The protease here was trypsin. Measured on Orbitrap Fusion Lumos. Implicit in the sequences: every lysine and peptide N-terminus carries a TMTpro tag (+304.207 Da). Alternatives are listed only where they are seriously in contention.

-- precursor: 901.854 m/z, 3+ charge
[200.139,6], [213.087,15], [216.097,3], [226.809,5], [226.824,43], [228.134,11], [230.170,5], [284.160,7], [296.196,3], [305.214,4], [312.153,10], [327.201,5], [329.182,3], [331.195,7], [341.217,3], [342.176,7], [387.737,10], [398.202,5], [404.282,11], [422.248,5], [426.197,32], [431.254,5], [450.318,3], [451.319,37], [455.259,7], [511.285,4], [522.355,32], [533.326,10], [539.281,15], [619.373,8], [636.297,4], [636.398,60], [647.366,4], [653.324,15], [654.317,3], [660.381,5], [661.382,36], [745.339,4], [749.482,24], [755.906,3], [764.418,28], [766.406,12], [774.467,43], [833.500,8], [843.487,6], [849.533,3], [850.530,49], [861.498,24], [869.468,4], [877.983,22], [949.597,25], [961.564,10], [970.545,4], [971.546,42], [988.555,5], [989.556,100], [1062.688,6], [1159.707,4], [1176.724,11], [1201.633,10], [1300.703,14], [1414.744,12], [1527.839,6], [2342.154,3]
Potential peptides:
#1 VEQISQPDVNINLVTLNAK 0.99
Modifications: only the fixed ones
Formula: C107[13C]14H205N27[15N]4O37
Theoretical neutral mass: 2702.5464 Da
Matched intensity: 78%
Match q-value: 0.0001
Observed mass: 2702.540 Da
Assignments:
y1+ 451.32
y2+ 522.36
y3+ 636.40
y4+ 749.48
y5+ 850.53
y6+ 949.60
y7+ 1062.69
y8+ 1176.72
b1+ 404.28
b2+ 533.33
b3+ 661.38
b4+ 774.47
b5+ 861.50
b6+ 989.56
b8+ 1201.63
b9+ 1300.70
b10+ 1414.74
b11+ 1527.84
y3-NH3+ 619.37
y5-NH3+ 833.50
y8-NH3+ 1159.71
b5-H2O+ 843.49
b6-H2O+ 971.55
a6+ 961.56
int. NI-CO 200.14
int. PD 213.09
int. SQ 216.10
int. NI 228.13
int. PDV 312.15
int. VNI 327.20
int. QIS 329.18
int. INL 341.22
int. NIN 342.18
int. PDVN 426.20
int. NINL 455.26
int. PDVNI 539.28
int. PDVNIN 653.32
whole tag 305.21